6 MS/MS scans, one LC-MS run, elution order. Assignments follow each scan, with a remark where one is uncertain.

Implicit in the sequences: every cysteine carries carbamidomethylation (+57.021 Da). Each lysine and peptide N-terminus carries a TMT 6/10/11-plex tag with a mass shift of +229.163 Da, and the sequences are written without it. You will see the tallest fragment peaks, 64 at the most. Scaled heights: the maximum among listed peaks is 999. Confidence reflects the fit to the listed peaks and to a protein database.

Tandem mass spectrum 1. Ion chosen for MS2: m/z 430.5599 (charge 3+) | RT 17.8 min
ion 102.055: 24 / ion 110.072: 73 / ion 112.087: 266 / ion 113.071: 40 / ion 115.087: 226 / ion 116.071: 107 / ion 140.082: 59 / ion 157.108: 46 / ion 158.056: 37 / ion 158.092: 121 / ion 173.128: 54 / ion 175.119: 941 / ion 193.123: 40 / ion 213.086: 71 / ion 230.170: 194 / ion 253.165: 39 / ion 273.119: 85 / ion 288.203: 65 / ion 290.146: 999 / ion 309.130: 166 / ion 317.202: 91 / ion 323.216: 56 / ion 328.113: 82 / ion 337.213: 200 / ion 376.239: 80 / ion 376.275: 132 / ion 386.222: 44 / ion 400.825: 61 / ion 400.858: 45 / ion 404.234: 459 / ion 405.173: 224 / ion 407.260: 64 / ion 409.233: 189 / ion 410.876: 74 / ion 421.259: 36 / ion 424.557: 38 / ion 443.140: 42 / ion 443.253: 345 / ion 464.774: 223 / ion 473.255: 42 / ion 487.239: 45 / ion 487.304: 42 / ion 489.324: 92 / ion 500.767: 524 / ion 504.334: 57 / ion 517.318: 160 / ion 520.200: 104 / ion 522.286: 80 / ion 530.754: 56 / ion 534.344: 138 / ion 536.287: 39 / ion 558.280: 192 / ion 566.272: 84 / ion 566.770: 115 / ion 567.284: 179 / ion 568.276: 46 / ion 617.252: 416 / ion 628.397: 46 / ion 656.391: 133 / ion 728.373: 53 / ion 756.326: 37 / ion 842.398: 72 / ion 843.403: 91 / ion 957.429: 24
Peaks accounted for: 112.087 imm. R-NH3 | 157.108 y1-H2O+ | 158.092 y1-NH3+ | 175.119 y1+ | 213.086 int. PD | 230.170 tag ion | 273.119 y2-NH3+ | 290.146 y2+ | 309.130 y5++ | 317.202 b1+ | 328.113 int. PDD | 337.213 b4++ | 376.239 a2+ | 386.222 b2-H2O+ | 404.234 b2+ | 405.173 y3+ | 424.557 parent-H2O+++ | 443.140 int. PDDD | 443.253 b6++ | 487.239 y8++ | 489.324 a3+ | 500.767 b7++ | 517.318 b3+ | 520.200 y4+ | 558.280 b8++ | 617.252 y5+ | 656.391 b4-NH3+ | 756.326 y6-NH3+
Rank 1: SSLRPDDDR
Probability correct: 0.99
Not ruled out: -
Modified residues: only the fixed ones
Elemental formula: C49[13C]4H89N16[15N]O20
Explained intensity: 69%
Taxon: Rattus norvegicus
Observed mass: 1288.658 Da
Peptide ends: one end was not made by the enzyme

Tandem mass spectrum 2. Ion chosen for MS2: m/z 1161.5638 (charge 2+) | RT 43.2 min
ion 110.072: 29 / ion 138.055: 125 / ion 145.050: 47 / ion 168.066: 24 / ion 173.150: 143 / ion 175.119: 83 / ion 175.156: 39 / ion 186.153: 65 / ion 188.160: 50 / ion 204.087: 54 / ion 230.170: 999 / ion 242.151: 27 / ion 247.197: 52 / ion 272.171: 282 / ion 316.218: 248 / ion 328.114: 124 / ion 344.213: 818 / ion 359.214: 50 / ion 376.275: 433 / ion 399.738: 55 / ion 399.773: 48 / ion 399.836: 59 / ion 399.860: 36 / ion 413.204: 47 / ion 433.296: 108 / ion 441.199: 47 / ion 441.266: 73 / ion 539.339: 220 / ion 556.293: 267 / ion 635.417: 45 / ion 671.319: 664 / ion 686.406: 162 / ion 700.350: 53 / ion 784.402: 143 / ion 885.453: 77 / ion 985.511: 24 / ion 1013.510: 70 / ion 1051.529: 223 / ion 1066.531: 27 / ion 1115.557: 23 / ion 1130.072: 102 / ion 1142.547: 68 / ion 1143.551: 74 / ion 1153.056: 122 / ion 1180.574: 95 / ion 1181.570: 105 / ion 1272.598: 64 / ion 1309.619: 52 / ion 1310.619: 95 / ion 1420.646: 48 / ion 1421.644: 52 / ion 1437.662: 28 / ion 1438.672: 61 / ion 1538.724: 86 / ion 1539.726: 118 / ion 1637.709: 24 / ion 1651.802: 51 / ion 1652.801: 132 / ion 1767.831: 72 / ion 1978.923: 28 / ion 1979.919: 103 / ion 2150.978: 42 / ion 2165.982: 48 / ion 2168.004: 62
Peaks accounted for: 230.170 tag ion | 316.218 a1+ | 328.114 int. PDD | 344.213 b1+ | 376.275 y1+ | 441.199 int. PDDI | 441.266 b2+ | 539.339 y2+ | 556.293 b3+ | 671.319 b4+ | 686.406 y3+ | 784.402 b5+ | 885.453 b6+ | 1153.056 parent-NH3++ | 1420.646 b10+ | 1421.644 b10+ isotope | 1437.662 y9+ | 1538.724 y10+ | 1539.726 y10+ isotope | 1651.802 y11+ | 1978.923 y14+
Rank 1: NPDDITNEEYSEFYK
Probability correct: 0.75
Not ruled out: -
Observed mass: 2321.113 Da

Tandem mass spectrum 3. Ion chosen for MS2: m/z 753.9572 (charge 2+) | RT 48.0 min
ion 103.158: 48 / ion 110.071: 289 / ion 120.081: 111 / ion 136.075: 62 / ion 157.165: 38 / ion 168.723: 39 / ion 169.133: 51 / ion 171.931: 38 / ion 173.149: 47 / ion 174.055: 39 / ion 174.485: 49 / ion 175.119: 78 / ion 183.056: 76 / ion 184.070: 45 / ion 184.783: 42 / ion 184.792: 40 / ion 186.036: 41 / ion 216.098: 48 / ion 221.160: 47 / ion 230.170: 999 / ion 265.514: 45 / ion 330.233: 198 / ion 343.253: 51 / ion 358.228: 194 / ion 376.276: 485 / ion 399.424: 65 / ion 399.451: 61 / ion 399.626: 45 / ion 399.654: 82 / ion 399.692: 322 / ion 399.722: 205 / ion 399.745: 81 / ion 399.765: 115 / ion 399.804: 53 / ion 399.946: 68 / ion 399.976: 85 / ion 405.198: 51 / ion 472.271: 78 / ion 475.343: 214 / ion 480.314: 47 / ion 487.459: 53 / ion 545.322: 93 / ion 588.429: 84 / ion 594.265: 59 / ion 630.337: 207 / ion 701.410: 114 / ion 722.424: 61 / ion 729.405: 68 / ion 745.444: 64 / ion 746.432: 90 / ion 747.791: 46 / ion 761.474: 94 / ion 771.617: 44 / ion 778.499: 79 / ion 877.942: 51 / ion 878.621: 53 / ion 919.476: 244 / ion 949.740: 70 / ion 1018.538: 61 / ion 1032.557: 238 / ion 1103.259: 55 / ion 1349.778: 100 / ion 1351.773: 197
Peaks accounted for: 230.170 tag ion | 330.233 a1+ | 358.228 b1+ | 376.276 y1+ | 472.271 b2+ | 475.343 y2+ | 545.322 a3+ | 588.429 y3+ | 630.337 b4+ | 701.410 a5+ | 729.405 b5+ | 745.444 parent-NH3++ | 761.474 y4-NH3+ | 778.499 y4+ | 919.476 b6+ | 1032.557 b7+
Rank 1: QNTGVW(+3.99)LVK
Probability correct: 0.90
Not ruled out: -
Modified residues: oxidation to kynurenine on W6
Elemental formula: C63[13C]8H117N15[15N]2O18
Explained intensity: 49%
Taxon: Rattus norvegicus
Observed mass: 1505.900 Da

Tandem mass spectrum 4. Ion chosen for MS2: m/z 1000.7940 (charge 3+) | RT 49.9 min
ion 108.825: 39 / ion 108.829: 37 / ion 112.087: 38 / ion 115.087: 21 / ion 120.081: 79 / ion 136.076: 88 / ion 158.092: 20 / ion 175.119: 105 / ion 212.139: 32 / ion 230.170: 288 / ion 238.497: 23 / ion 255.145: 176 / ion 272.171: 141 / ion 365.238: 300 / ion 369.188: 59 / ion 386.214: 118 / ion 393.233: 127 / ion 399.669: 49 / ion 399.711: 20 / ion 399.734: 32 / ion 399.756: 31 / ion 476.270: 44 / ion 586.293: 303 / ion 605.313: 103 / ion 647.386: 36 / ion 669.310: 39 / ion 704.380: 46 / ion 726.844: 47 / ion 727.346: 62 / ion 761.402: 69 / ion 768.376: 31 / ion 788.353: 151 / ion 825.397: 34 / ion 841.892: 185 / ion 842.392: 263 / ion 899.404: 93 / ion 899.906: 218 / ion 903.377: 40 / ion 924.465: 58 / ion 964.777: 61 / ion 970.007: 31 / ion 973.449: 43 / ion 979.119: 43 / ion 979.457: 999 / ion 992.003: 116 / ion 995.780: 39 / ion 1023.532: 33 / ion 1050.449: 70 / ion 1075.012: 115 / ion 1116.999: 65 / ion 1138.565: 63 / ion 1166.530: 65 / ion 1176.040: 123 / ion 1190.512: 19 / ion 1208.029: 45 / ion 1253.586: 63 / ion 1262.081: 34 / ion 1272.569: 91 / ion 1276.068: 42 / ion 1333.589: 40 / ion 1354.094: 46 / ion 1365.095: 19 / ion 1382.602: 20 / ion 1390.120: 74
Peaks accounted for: 112.087 imm. R-NH3 | 120.081 imm. F | 136.076 imm. Y | 158.092 y1-NH3+ | 175.119 y1+ | 230.170 tag ion | 255.145 y2-NH3+ | 272.171 y2+ | 365.238 a1+ | 369.188 y3-NH3+ | 386.214 y3+ | 393.233 b1+ | 476.270 b2-CH4SO+ | 586.293 y5+ | 605.313 b3-CH4SO+ | 669.310 b3+ | 704.380 b4-CH4SO+ | 726.844 y12++ | 727.346 y12++ isotope | 761.402 b5-CH4SO+ | 768.376 b4+ | 788.353 y7+ | 825.397 b5+ | 841.892 y14++ | 842.392 y14++ isotope | 899.404 y15++ | 899.906 y15++ isotope | 903.377 y8+ | 924.465 b6-CH4SO+ | 979.119 parent-CH4SO+++ | 979.457 parent-CH4SO+++ isotope | 1023.532 b7-CH4SO+ | 1050.449 y9+ | 1138.565 b8-CH4SO+ | 1253.586 b9-CH4SO+
Rank 1: YM(+15.99)EVGYVDDTEFVRFDSDAENPR with an M+1 precursor
Probability correct: 0.90
Not ruled out: -
Modified residues: oxidation on M2
Elemental formula: C128[13C]4H192N31[15N]O46S
Explained intensity: 77%
Observed mass: 2999.360 Da (M+1 peak)

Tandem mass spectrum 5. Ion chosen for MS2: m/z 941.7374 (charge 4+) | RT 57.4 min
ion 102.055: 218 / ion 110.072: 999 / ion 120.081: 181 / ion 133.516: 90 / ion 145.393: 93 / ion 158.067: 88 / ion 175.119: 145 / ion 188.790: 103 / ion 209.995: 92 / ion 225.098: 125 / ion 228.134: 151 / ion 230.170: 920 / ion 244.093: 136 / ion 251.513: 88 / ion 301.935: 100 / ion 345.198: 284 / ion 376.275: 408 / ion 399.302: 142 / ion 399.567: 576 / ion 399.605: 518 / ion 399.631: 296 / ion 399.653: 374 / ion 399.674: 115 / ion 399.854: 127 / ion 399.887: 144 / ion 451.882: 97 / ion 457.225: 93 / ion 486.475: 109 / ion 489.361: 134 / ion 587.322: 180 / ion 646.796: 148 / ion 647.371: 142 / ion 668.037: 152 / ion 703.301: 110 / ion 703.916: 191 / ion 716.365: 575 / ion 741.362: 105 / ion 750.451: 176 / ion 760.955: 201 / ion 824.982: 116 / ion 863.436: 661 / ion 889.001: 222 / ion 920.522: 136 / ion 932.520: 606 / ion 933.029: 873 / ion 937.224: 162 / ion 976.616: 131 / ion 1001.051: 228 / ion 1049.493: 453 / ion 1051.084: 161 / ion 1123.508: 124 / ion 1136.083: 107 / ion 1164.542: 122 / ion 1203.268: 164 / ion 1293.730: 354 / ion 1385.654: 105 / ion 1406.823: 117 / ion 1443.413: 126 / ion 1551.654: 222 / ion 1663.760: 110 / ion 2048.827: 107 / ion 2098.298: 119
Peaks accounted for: 102.055 imm. E | 110.072 imm. H | 120.081 imm. F | 225.098 int. HS | 230.170 tag ion | 244.093 int. EN | 345.198 b1+ | 376.275 y1+ | 587.322 b3+ | 647.371 y7++ | 703.916 y8++ | 716.365 b4+ | 824.982 y10++ | 863.436 b5+ | 889.001 y11++ | 932.520 y12++ | 933.029 y12++ isotope | 937.224 parent-NH3++++ | 976.616 y4+ | 1001.051 y13++ | 1049.493 b7+ | 1293.730 y7+ | 1385.654 b22-NH3++ | 1406.823 y8+ | 1663.760 b12+
Rank 1: DLEEFGENEEEIVHSQELLSTEENKK with an M+1 precursor
Probability correct: 0.95
Not ruled out: -
Modified residues: only the fixed ones
Elemental formula: C154[13C]12H263N36[15N]3O59
Explained intensity: 59%
Observed mass: 3762.920 Da (M+1 peak)

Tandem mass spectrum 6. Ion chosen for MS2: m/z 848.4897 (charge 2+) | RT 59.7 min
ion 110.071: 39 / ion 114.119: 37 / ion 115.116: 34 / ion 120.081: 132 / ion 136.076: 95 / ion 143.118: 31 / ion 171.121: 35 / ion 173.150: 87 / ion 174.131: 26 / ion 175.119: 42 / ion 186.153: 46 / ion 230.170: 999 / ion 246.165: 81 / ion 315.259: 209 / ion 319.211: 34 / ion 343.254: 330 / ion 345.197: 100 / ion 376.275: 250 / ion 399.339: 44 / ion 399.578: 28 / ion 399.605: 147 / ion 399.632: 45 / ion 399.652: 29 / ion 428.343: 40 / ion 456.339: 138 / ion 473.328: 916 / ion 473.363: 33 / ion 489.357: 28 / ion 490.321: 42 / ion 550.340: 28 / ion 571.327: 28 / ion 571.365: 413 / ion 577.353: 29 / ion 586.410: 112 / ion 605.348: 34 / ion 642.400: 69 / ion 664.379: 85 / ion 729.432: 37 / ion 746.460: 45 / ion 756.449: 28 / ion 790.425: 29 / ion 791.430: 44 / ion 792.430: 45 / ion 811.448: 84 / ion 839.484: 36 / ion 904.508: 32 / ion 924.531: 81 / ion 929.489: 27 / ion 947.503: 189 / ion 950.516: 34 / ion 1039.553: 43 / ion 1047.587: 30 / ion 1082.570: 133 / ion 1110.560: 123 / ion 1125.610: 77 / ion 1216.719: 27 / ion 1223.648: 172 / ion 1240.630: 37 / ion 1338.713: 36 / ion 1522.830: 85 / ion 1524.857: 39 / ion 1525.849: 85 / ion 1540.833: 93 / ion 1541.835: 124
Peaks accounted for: 136.076 imm. Y | 230.170 tag ion | 315.259 a1+ | 343.254 b1+ | 376.275 y1+ | 428.343 a2+ | 456.339 b2+ | 473.328 y2+ | 571.365 b3+ | 586.410 y3+ | 642.400 b4+ | 729.432 b5+ | 839.484 parent-H2O++ | 929.489 b6-H2O+ | 947.503 b6+ | 950.516 y5-NH3+ | 1082.570 a7+ | 1110.560 b7+ | 1125.610 y7+ | 1223.648 b8+ | 1240.630 y8+
Rank 1: LLDASW(+31.99)YLPK
Probability correct: 0.90
Not ruled out: -
Modified residues: dioxidation on W6
Elemental formula: C75[13C]8H128N14[15N]2O21
Explained intensity: 66%
Taxon: Rattus norvegicus
Observed mass: 1694.965 Da

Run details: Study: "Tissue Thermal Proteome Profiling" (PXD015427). Origin (species): Rattus norvegicus. enzyme=trypsin. Recorded with HCD fragmentation (instrument: Q Exactive).